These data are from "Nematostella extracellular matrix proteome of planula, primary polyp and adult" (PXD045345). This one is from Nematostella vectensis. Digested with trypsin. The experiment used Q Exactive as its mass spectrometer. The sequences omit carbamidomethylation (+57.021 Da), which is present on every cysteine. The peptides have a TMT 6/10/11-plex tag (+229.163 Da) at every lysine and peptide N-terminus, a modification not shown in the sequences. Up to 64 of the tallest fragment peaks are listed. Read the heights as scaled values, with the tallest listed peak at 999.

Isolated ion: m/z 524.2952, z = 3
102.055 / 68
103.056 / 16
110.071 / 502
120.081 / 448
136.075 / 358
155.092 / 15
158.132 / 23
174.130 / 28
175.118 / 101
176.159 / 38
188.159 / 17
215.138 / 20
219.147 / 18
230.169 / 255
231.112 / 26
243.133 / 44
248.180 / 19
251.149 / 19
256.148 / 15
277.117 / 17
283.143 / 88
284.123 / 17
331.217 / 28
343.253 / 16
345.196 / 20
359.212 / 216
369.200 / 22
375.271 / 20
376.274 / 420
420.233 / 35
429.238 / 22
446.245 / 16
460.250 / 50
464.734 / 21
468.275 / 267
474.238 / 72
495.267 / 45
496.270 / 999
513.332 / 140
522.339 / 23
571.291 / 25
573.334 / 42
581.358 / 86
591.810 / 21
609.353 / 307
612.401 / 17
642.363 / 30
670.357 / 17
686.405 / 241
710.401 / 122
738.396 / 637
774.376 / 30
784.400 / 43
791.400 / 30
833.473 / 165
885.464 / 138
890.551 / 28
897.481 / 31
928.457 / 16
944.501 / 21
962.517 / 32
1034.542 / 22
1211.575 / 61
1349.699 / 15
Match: EHLEFYFK
Match confidence: 99%
Modified residues: only the fixed ones; Calculated monoisotopic mass: 1569.8597 Da; Mass error: +2.6 ppm; Matched intensity: 80%; Bond coverage: 6 of 7; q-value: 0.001; Protein's organism: Nematostella vectensis; Order not fixed by the main ion series: Y6-F7
Peak assignments:
102.055 / 68 imm E
103.056 / 16 n/a
110.071 / 502 imm H
120.081 / 448 imm F
136.075 / 358 imm Y
155.092 / 15 n/a
158.132 / 23 n/a
174.130 / 28 n/a
175.118 / 101 n/a
176.159 / 38 n/a
188.159 / 17 n/a
215.138 / 20 internal LE-CO
219.147 / 18 n/a
230.169 / 255 cleaved tag
231.112 / 26 n/a
243.133 / 44 internal LE
248.180 / 19 n/a
251.149 / 19 internal HL
256.148 / 15 n/a
277.117 / 17 internal EF
283.143 / 88 n/a
284.123 / 17 n/a
331.217 / 28 a1
343.253 / 16 n/a
345.196 / 20 n/a
359.212 / 216 b1
369.200 / 22 n/a
375.271 / 20 n/a
376.274 / 420 y1
420.233 / 35 n/a
429.238 / 22 n/a
446.245 / 16 n/a
460.250 / 50 n/a
464.734 / 21 n/a
468.275 / 267 a2
474.238 / 72 n/a
495.267 / 45 n/a
496.270 / 999 b2
513.332 / 140 n/a
522.339 / 23 n/a
571.291 / 25 n/a
573.334 / 42 n/a
581.358 / 86 a3
591.810 / 21 n/a
609.353 / 307 b3
612.401 / 17 n/a
642.363 / 30 n/a
670.357 / 17 n/a
686.405 / 241 y3
710.401 / 122 a4
738.396 / 637 b4
774.376 / 30 n/a
784.400 / 43 n/a
791.400 / 30 n/a
833.473 / 165 y4
885.464 / 138 b5
890.551 / 28 n/a
897.481 / 31 n/a
928.457 / 16 n/a
944.501 / 21 y5-H2O
962.517 / 32 y5
1034.542 / 22 n/a
1211.575 / 61 n/a
1349.699 / 15 n/a